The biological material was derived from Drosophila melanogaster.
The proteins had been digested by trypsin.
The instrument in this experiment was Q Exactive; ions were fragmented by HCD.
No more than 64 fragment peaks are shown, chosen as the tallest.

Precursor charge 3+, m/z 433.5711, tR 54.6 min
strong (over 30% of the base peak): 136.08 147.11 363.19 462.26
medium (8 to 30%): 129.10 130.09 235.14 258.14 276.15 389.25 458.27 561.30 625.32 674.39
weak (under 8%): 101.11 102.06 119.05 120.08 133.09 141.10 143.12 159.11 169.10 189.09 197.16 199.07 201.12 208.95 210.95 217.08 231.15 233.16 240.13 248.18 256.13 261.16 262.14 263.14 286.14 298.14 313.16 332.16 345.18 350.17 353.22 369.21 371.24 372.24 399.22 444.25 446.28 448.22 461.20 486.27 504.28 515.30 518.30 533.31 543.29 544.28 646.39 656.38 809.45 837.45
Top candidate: KFLDGLYVSEK
Est. probability: 99%
Also possible: none in contention
PTMs: none
Precursor error: -0.3 ppm
Share of listed intensity explained: 86%
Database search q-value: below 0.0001
Residues whose order the peaks leave open: K1-L3
Fragment assignments: imm. Y at 136.08, y3 at 363.19, y4 at 462.26, y1 at 147.11, y1-H2O at 129.10, y5 at 625.32, internal YV-CO at 235.14, b5 at 561.30, y1-NH3 at 130.09, y2-H2O at 258.14, b6 at 674.39, b3 at 389.25, y2 at 276.15, internal YV at 263.14, imm. F at 120.08, a6 at 646.39, b3-H2O at 371.24, internal SE-CO at 189.09, internal LDG at 286.14, b5-H2O at 543.29, internal SE at 217.08, b6-H2O at 656.38, b4 at 504.28, a5 at 533.31, y4-H2O at 444.25, internal LDGL at 399.22, internal FL-CO at 233.16, imm. E at 102.06, a2 at 248.18, y3-H2O at 345.18, b4-H2O at 486.27, b7 at 837.45, y5^2 at 313.16, internal FL at 261.16, internal YVS at 350.17, a1 at 101.11, internal YVS-H2O at 332.16, a7 at 809.45, internal SE-H2O at 199.07